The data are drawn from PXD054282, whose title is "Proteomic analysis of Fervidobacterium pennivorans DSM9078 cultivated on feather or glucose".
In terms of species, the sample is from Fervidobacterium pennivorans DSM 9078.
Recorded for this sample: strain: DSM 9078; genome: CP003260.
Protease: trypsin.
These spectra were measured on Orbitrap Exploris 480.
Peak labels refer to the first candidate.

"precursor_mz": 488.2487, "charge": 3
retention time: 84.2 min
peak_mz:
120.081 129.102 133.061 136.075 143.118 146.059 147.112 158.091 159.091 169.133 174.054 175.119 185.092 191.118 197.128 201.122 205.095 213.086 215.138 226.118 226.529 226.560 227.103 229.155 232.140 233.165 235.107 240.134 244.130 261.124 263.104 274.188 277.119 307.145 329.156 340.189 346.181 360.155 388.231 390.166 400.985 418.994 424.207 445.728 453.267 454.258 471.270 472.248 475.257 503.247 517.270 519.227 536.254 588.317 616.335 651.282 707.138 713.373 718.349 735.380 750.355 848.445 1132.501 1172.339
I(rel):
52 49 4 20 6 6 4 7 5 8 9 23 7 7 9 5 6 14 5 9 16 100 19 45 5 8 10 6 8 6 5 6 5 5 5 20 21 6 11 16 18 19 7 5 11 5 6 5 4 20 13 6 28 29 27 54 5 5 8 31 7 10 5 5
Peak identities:
- 175.119: y1 +R
- 232.140: y2 +G
- 346.181: y3 +N
- 536.254: y4 +W(+3.99)
- 651.282: y5 +D
- 750.355: y6 +V
- 424.207: y7²⁺ +P
- 261.124: b2 +YP
- 390.166: b3 +E
- 503.247: b4 +I
- 616.335: b5 +L
- 713.373: b6 +P
- 158.091: y1-NH3
- 329.156: y3-NH3
- 519.227: y4-NH3
- 475.257: a4
- 340.189: int(PEI)
- 453.267: int(PEIL)
- 136.075: immonium Y
- 159.091: immonium W
Match: YPEILPVDW(+3.99)NGR (confidence 0.90)
Molecular formula: C67H99N17O20
Error: -0.7 ppm
Intensity explained: 33%
Bonds covered: 10 of 11
Organism: Fervidobacterium pennivorans
Neutral mass: 1461.724 Da